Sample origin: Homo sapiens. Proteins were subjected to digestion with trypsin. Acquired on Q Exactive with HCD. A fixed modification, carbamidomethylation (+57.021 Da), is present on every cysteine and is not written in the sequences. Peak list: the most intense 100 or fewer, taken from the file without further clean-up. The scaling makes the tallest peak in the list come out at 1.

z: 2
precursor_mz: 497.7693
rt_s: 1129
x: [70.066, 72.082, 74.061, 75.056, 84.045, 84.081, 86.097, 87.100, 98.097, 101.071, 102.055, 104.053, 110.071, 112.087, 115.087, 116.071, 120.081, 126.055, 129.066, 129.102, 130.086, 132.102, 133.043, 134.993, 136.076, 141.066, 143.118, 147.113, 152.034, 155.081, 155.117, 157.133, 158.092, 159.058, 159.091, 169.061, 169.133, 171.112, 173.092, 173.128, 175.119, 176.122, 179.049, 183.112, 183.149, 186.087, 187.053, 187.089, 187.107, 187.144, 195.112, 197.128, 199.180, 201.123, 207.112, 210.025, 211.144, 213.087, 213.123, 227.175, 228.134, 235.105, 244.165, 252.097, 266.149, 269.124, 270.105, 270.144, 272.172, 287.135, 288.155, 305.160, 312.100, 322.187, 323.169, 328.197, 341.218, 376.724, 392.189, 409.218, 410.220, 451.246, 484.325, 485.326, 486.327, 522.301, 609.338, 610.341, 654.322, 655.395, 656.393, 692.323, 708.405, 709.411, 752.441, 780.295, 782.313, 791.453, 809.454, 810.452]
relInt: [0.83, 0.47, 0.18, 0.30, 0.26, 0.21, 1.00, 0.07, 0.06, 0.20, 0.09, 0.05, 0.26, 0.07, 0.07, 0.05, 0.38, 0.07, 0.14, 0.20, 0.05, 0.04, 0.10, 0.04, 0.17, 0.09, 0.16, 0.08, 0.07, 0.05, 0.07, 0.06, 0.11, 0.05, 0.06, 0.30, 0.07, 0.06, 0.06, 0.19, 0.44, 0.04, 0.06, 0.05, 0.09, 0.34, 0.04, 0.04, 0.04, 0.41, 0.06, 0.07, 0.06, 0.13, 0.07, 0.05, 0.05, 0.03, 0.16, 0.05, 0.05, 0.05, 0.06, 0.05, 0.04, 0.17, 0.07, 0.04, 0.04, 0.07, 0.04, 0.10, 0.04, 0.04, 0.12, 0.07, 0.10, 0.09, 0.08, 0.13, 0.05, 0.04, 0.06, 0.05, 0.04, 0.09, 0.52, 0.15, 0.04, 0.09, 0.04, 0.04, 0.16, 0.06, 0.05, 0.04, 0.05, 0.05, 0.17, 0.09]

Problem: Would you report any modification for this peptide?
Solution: Negative.

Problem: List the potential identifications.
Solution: GQTVSLSFR
Estimated confidence: 0.99
Alternatives: n/a

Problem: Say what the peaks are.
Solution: y1 at 175.119; y2 at 322.187; y3 at 409.218; y4 at 522.301; y5 at 609.338; y6 at 708.405; y7 at 809.454; b2 at 186.087; b3 at 287.135; y2-NH3 at 305.160; y3-NH3 at 392.189; b2-NH3 at 169.061; b3-H2O at 269.124; b3-NH3 at 270.105; a2 at 158.092; int(TVS-H2O) at 270.144; int(TVS) at 288.155; imm(V) at 72.082; imm(T) at 74.061; imm(Q-NH3) at 84.045; imm(L/I) at 86.097; imm(Q) at 101.071; imm(R-NH3) at 112.087; imm(F) at 120.081; imm(L/I) isotope at 87.100; y1 isotope at 176.122; b2 isotope at 187.089; y3 isotope at 410.220; y5 isotope at 610.341; y6 isotope at 709.411; y7 isotope at 810.452

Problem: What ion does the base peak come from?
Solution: m/z 86.097: imm(L/I), the immonium ion of leucine or isoleucine.

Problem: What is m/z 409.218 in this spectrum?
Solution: Ion y3 is the peak at m/z 409.218: the last 3 residues (SFR), charge 1+.